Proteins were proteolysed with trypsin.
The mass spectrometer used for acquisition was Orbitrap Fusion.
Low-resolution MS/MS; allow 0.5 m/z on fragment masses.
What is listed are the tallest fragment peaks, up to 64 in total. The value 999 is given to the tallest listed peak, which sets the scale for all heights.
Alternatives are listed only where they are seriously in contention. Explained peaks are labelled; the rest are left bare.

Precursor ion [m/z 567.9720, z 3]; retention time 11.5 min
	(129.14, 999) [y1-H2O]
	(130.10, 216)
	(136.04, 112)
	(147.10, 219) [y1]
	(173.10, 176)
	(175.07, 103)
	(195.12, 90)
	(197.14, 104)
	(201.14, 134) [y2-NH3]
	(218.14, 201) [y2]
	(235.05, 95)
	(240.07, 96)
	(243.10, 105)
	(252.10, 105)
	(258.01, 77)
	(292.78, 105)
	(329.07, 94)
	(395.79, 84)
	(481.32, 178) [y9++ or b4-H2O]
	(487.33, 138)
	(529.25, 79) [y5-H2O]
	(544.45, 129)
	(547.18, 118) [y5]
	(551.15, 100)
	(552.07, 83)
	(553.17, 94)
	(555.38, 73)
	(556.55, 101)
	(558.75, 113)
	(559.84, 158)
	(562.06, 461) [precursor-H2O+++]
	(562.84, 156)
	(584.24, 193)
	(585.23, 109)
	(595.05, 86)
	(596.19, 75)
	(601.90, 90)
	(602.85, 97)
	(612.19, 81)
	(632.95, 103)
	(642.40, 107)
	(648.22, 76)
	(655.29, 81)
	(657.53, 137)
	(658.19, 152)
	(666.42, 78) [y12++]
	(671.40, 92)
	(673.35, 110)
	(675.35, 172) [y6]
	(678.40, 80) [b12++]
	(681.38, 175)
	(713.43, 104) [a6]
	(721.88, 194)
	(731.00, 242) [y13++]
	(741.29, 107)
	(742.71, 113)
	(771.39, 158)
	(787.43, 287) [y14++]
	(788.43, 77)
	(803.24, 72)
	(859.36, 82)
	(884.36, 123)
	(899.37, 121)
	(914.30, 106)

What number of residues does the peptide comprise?
Residues: 15.

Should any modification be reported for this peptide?
Nope.

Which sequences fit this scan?
KIEQLESAKQEAEAK (0.99)

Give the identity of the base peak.
The signal at m/z 129.14 corresponds to y1-H2O, namely the last residue (K), charge 1+ after loss of water.

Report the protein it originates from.
Protein diaphanous (dia, P48608, Drosophila melanogaster), residues 468 to 482; number of other genes with the same peptide: 1.